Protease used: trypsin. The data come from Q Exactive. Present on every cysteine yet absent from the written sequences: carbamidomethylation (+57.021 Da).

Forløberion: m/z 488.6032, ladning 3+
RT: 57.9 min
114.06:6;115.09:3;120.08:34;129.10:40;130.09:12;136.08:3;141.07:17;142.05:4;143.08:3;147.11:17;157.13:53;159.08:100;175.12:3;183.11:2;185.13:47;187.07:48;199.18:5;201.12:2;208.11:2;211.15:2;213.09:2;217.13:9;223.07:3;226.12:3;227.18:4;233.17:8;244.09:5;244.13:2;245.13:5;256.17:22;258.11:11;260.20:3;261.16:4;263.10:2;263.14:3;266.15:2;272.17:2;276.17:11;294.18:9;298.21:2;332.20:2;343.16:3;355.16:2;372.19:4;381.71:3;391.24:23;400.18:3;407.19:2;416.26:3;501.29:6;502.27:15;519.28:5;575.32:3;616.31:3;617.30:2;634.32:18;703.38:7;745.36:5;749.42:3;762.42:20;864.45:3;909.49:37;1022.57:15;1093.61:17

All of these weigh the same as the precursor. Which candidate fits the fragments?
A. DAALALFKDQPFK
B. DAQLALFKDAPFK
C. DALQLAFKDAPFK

Pick A, DAALALFKDQPFK. How many b and y ions match? 11 for A, 4 for B and 4 for C.

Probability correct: 99%
Ions assigned:
  115.09 internal-AA-CO
  120.08 imm F
  129.10 y1-H2O
  130.09 y1-NH3
  143.08 internal-AA
  147.11 y1
  157.13 internal-AL-CO
  159.08 a2
  185.13 internal-AL
  187.07 b2
  217.13 internal-PF-CO
  226.12 internal-QP
  233.17 internal-LF-CO
  244.09 internal-DQ
  244.13 internal-KD
  245.13 internal-PF
  256.17 internal-AAL
  258.11 b3
  261.16 internal-LF
  276.17 y2-H2O
  294.18 y2
  298.21 internal-LAL
  332.20 internal-ALF
  372.19 internal-KDQ
  381.71 y6++
  391.24 y3
  502.27 y4-NH3
  616.31 y5-H2O
  634.32 y5
  762.42 y6
  909.49 y7
  1022.57 y8
  1093.61 y9